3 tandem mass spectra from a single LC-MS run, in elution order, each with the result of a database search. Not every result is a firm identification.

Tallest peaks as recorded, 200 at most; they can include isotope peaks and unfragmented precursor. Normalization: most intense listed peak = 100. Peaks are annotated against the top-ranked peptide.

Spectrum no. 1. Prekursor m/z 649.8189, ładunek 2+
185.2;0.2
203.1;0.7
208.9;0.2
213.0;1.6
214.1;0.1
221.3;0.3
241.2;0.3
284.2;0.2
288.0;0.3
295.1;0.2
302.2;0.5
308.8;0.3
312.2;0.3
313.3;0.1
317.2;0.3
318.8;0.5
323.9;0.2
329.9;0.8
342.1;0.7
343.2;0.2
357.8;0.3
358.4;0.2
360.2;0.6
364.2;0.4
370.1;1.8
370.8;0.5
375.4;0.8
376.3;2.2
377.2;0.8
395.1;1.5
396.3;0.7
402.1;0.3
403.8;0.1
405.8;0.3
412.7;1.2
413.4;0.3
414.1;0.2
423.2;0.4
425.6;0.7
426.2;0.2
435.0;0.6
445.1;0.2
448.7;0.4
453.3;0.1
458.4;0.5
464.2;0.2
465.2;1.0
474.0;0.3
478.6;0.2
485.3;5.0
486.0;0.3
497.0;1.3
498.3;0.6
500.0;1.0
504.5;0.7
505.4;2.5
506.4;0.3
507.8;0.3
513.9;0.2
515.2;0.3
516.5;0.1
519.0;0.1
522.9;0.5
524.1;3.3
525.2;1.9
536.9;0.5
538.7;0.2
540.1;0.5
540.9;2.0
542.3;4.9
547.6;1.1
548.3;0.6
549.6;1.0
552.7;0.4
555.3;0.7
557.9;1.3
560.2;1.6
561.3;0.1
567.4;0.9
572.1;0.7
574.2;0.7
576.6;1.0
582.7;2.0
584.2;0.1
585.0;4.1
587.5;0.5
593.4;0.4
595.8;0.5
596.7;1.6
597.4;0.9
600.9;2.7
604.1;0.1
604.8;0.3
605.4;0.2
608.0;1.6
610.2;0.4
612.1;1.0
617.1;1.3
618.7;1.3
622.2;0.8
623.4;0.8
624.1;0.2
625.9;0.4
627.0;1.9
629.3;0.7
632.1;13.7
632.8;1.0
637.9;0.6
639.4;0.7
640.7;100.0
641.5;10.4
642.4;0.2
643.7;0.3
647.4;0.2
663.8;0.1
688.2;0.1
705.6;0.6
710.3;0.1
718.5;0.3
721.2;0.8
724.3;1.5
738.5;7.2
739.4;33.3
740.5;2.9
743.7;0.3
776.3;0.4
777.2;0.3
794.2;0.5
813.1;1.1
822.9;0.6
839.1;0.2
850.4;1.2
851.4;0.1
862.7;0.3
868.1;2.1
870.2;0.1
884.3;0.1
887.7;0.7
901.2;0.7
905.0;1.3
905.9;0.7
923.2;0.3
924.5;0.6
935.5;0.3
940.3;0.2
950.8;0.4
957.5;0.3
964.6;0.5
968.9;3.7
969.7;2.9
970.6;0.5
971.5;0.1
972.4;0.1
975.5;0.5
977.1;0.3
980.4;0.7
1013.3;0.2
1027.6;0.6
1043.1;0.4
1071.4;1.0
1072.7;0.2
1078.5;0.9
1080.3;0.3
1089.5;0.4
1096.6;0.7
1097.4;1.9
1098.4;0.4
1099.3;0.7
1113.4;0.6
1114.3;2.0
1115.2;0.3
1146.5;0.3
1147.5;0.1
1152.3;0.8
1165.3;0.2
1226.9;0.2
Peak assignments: no ion series assigned
Plausible peptides: not identified

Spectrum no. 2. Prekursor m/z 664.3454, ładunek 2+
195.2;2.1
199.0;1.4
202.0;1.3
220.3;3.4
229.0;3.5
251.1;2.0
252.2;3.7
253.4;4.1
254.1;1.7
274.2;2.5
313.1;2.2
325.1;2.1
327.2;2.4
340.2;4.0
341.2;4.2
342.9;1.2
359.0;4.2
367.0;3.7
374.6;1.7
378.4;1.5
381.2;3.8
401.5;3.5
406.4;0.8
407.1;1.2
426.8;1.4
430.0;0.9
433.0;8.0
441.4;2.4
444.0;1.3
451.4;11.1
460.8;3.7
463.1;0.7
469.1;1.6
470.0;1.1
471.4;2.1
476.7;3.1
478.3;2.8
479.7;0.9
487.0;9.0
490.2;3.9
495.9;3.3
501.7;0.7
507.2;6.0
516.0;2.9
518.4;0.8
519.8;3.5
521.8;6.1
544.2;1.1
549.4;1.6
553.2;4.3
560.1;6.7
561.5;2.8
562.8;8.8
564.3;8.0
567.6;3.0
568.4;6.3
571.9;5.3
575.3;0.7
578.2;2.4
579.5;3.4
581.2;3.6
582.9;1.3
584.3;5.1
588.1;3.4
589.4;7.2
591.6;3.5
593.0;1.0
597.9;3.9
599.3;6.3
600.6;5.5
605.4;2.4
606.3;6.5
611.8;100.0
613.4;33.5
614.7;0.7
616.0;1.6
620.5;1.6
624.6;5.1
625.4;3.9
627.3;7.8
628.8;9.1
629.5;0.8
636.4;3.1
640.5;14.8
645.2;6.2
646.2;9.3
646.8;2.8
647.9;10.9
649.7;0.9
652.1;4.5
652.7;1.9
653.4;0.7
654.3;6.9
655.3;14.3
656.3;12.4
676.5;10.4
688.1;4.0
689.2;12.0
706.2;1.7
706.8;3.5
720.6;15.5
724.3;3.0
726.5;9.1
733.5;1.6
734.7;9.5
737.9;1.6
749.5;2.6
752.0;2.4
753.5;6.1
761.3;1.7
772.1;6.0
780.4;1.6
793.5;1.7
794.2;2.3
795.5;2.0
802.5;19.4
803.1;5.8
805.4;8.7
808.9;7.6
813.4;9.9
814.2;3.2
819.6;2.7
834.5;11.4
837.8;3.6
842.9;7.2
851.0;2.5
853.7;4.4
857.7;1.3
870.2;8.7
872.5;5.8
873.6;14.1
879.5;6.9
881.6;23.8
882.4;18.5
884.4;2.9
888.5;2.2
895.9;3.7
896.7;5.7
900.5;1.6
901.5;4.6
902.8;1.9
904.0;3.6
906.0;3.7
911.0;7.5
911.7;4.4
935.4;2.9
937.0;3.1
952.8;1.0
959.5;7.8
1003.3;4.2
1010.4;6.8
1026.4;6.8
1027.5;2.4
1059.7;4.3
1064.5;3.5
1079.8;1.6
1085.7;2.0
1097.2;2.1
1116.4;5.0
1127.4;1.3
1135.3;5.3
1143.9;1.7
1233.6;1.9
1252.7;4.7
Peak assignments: no ion series assigned
Plausible peptides: no peptide assigned

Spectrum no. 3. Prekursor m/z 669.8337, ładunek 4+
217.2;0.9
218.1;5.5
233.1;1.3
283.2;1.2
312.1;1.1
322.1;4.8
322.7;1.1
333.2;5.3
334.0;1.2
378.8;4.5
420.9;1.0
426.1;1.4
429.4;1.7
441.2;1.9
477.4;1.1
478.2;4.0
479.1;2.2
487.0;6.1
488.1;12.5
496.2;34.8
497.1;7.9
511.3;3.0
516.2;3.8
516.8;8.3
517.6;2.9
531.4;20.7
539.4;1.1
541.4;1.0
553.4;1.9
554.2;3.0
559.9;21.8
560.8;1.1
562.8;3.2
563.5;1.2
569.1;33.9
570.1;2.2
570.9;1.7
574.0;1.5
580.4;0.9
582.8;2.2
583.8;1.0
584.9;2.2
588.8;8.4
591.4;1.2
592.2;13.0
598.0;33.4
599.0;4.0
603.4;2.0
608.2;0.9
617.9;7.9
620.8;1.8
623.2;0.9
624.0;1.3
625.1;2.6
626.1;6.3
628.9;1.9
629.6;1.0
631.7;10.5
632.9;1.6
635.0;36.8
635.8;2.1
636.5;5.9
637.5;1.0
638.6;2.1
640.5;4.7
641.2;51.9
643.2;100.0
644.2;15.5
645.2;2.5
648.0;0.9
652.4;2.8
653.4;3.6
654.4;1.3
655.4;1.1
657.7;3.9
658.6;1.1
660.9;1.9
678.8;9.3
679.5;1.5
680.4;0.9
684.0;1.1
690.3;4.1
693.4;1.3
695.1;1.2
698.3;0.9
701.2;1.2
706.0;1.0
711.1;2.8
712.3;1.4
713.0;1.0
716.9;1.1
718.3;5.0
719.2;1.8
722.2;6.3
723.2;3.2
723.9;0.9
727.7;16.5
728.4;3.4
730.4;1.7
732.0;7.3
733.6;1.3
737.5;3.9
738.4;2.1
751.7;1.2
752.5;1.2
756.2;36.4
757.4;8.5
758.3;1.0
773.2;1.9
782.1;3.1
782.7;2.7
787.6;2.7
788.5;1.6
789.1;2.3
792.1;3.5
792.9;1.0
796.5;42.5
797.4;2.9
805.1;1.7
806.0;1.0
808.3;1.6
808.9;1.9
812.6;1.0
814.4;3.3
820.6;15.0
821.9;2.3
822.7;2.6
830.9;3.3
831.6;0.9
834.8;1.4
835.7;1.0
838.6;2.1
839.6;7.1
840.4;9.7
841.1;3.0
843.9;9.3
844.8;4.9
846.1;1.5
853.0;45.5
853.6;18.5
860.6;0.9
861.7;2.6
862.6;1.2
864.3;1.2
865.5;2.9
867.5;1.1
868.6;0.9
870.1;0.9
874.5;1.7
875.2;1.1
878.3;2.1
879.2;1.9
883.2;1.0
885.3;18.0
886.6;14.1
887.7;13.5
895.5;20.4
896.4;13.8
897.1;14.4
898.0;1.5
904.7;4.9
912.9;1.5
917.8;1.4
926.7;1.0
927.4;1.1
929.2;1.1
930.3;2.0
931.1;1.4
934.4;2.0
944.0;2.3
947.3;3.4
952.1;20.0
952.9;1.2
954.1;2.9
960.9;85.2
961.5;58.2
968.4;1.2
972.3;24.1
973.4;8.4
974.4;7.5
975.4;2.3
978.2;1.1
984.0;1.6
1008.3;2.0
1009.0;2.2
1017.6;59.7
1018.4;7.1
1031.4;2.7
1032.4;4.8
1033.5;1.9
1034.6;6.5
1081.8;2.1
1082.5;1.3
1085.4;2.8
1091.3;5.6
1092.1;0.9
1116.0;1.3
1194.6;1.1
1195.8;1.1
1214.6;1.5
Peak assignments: no ion series assigned
Plausible peptides: no reliable match

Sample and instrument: Sampled organism(s): Homo sapiens. SILAC-labelled cell lysates (SW480 light, SW620 heavy) mixed, digested, separated by strong cation exchange fractionation followed by reversed-phase nanoLC-MS/MS with CID on an LTQ Orbitrap Velos. Experimental condition: material: cultured cells; health: colorectal cancer; mixed cell lines: SW480 (non-metastatic) and SW620 (metastatic). Proteolysis: trypsin. Measured on LTQ Orbitrap Velos. Fragment m/z values are accurate only to about 0.5.